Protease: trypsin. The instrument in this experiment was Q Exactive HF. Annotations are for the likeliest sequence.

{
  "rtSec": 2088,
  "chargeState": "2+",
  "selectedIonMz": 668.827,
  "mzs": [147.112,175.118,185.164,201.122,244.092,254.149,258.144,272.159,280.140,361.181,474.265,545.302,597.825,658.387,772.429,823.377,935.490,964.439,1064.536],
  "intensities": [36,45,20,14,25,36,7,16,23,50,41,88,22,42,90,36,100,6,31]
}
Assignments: y1+ +R = 175.118; y3+ +GE = 361.181; y4+ +L = 474.265; y5+ +A = 545.302; y6+ +L = 658.387; y7+ +N = 772.429; y8+ +Y = 935.490; y9+ +E = 1064.536; NE internal = 244.092
ID: GTNEYNLALGER
Estimated confidence: 99%
Calculated monoisotopic mass: 1335.6419 Da; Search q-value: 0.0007; Precursor neutral mass: 1335.639 Da